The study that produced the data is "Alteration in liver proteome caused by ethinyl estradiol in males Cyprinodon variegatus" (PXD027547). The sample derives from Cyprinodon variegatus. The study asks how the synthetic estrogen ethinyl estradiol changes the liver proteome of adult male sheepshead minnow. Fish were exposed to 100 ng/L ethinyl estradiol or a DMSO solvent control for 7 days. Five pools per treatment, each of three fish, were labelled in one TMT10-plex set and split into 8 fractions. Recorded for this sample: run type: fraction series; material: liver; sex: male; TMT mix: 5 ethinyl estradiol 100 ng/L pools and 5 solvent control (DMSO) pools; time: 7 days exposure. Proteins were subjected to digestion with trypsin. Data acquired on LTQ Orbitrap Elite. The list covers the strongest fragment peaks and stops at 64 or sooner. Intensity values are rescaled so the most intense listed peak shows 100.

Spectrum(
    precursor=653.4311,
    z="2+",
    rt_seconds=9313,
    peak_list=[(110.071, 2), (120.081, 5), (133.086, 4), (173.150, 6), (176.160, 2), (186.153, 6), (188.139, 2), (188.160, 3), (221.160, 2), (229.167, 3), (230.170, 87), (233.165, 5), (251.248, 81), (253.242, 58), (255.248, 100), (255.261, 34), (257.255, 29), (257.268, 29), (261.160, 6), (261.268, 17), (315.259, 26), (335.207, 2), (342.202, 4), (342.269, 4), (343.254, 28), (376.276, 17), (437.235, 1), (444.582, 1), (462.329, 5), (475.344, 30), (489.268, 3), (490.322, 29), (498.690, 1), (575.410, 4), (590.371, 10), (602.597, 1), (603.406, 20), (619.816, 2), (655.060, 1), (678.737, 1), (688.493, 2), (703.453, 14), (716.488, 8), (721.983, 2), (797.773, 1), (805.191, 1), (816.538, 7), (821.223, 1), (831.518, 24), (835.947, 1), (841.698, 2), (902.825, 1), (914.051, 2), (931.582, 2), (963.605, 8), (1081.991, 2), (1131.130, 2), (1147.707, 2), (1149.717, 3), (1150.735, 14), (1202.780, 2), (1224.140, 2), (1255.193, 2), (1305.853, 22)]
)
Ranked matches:
- [+229.1629]-IFLLDVK[+229.1629] [good]
Molecular formula: C58[13C]8H110N10[15N]2O14 | Monoisotopic mass: 1304.8474 Da | Precursor error: +0.2 ppm | Matched intensity: 44% | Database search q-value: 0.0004 | Order not fixed by the main ion series: none
Fragment ions: 376.276 [y1], 475.344 [y2], 590.371 [y3], 703.453 [y4], 816.538 [y5], 963.605 [y6], 343.254 [b1], 490.322 [b2], 603.406 [b3], 716.488 [b4], 831.518 [b5], 315.259 [a1], 462.329 [a2], 575.410 [a3], 688.493 [a4], 1305.853 [precursor], 342.202 [int(LLD)], 489.268 [int(FLLD)], 120.081 [Imm-F], 230.170 [tag ion]